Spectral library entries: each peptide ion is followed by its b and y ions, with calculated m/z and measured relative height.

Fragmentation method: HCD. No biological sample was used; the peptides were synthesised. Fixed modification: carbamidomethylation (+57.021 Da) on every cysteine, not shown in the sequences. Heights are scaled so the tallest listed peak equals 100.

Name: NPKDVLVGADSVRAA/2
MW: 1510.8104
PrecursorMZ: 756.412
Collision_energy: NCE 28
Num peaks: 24
212.103 8 b2+
317.193 5 y3+
340.198 12 b3+
416.262 2 y4+
455.225 25 b4+
503.294 23 y5+
554.293 23 b5+
618.321 9 y6+
650.865 73 y13++
667.377 20 b6+
676.370 5 b13++
689.358 13 y7+
699.391 44 y14++
711.889 4 b14++
746.379 100 y8+
766.446 22 b7+
823.467 3 b8+
845.448 59 y9+
894.504 2 b9+
958.532 49 y10+
1009.531 3 b10+
1057.600 24 y11+
1172.627 48 y12+
1300.722 9 y13+

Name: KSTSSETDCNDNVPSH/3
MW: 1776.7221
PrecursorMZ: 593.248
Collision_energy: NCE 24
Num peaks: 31
156.077 9 y1+
216.134 1 b2+
243.109 5 y2+
277.140 1 y5++
317.182 3 b3+
334.654 2 y6++
340.162 100 y3+
361.172 2 b7++
391.675 5 y7++
404.214 3 b4+
418.685 7 b8++
439.230 16 y4+
471.690 12 y8++
491.246 3 b5+
498.701 6 b9++
529.204 3 y9++
553.273 18 y5+
555.722 5 b10++
579.728 4 y10++
613.236 18 b11++
620.289 15 b6+
668.300 16 y6+
670.257 18 b12++
719.791 32 b13++
721.336 9 b7+
782.343 13 y7+
836.363 17 b8+
942.373 3 y8+
996.394 6 b9+
1057.400 1 y9+
1339.507 1 b12+

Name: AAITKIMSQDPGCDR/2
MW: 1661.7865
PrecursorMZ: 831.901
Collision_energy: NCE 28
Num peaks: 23
175.119 7 y1+
256.166 7 b3+
357.213 16 b4+
485.308 7 b5+
507.198 2 y4+
598.392 25 b6+
604.251 100 y5+
653.798 9 y11++
704.321 16 y12++
719.278 8 y6+
729.433 11 b7+
760.863 8 y13++
796.382 2 y14++
816.465 4 b8+
847.336 6 y7+
934.368 23 y8+
944.523 3 b9+
1059.550 37 b10+
1065.409 40 y9+
1178.493 34 y10+
1306.588 7 y11+
1407.635 5 y12+
1488.682 2 b14+

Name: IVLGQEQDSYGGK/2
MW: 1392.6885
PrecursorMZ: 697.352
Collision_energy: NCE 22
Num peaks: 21
147.113 1 y1+
204.134 3 y2+
213.160 65 b2+
261.156 9 y3+
326.244 15 b3+
383.265 4 b4+
424.219 3 y4+
506.223 4 y9++
511.251 4 y5+
511.324 4 b5+
534.733 3 y10++
591.275 100 y11++
626.278 5 y6+
640.366 3 b6+
640.810 9 y12++
754.337 6 y7+
768.425 1 b7+
883.379 10 y8+
1011.438 4 y9+
1068.459 25 y10+
1181.543 25 y11+

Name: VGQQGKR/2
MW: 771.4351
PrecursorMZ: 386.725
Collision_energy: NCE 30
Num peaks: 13
157.097 17 b2+
175.119 67 y1+
244.651 1 y4++
285.156 7 b3+
299.669 27 b6++
303.214 8 y2+
308.680 8 y5++
337.191 76 y6++
360.235 32 y3+
488.294 54 y4+
598.331 2 b6+
616.353 28 y5+
673.374 100 y6+